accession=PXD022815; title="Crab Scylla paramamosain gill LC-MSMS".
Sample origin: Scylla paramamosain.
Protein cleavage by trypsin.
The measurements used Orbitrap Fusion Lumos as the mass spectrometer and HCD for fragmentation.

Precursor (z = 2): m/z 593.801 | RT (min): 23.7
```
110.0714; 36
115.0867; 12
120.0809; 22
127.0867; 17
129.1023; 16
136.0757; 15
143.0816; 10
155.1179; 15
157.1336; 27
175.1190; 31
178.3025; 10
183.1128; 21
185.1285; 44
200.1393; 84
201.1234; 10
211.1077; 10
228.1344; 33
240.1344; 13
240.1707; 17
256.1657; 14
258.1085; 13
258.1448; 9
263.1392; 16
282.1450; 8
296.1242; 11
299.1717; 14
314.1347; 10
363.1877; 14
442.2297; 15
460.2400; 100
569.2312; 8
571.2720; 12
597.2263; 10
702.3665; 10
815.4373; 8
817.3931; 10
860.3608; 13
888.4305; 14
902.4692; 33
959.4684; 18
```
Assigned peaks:
y(3)	363.1877
y(4)	460.2400
y(6)	702.3665
y(7)	817.3931
y(8)	888.4305
y(9)	959.4684
b(2)	228.1344
b(3)	299.1717
y(1)-H2O	129.1023
y(2)-H2O	258.1448
y(4)-H2O	442.2297
y(5)-H2O	571.2720
b(2)-NH3	211.1077
b(3)-NH3	282.1450
a(2)	200.1393
int. AA-CO	115.0867
int. AA	143.0816
int. LA-CO	157.1336
int. LA	185.1285
int. LAA	256.1657
int. AAD	258.1085
int. EPS-H2O	296.1242
int. EPS	314.1347
Best hit: NLAADLEPSEK
Probability: 99%
Chemical formula: C50H83N13O20
Observed mass: 1185.587 Da
Order not shown by the fragments: N1-L2, L6-E7, S9-K11